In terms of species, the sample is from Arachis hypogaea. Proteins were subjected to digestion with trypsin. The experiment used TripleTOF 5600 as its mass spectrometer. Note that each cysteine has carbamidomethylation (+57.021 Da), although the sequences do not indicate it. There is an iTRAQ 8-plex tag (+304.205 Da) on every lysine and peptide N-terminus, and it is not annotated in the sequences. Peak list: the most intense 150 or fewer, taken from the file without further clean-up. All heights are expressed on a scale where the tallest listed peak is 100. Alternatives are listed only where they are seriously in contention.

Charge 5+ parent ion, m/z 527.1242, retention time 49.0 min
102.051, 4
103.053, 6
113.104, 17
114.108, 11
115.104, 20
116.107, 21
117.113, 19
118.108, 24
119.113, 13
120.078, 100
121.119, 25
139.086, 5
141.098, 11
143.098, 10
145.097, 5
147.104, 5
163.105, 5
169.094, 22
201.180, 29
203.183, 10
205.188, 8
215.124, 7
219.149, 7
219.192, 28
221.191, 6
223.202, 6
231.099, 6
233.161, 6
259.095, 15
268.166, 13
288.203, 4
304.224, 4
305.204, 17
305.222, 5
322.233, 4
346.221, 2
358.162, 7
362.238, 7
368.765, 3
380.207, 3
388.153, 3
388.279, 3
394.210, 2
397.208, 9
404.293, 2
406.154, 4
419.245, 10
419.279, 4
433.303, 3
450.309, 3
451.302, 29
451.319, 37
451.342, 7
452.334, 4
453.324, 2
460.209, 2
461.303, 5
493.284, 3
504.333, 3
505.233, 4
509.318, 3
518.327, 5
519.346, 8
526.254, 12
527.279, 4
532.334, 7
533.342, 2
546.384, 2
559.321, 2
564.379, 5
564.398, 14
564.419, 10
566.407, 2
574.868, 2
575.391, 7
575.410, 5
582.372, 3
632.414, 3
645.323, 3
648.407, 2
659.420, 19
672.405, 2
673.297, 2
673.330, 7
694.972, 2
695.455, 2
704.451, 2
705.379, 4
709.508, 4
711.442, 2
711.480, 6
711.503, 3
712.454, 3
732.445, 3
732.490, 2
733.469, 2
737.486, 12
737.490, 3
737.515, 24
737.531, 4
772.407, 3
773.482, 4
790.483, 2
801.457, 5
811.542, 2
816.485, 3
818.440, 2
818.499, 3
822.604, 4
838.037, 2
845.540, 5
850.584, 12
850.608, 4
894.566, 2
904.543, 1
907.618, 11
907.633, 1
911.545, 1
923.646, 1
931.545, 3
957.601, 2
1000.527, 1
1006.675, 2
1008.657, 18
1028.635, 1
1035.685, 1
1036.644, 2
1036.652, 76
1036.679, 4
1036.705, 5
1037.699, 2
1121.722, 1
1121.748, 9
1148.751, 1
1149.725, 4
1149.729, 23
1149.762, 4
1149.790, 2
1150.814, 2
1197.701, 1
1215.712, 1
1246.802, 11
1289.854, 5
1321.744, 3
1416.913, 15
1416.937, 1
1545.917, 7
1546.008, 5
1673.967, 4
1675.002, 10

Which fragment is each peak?
451.319 y1, 564.398 y2, 711.480 y3, 957.601 y5, 1215.712 y7, 737.515 b1, 850.608 b2, 907.618 b3, 1036.652 b4, 1149.729 b5, 1246.802 b6, 659.420 b7^2, 1416.913 b8, 1545.917 b9, 773.482 b9^2, 1675.002 b10, 911.545 b11^2, 1197.701 y7-H2O, 709.508 a1, 822.604 a2, 1121.748 a5, 268.166 PAV internal, 358.162 VEE internal, 397.208 GEIP internal, 505.233 VEEF internal, 526.254 PAVEE internal, 113.104 tag reporter, 114.108 tag reporter, 115.104 tag reporter, 116.107 tag reporter, 117.113 tag reporter, 118.108 tag reporter, 119.113 tag reporter, 121.119 tag reporter

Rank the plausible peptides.
KIGEIPAVEEFVFLK
Est. probability: 99%
Other possibilities: nothing close

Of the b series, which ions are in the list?
b1, b2, b3, b4, b5, b6, b7, b8, b9, b10 and b11.

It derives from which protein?
D-3-phosphoglycerate dehydrogenase (Ahy_B09g099960, A0A444XV99), residues 584 to 598; number of other genes with the same peptide: 2.

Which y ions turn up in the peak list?
y1, y2, y3, y5 and y7.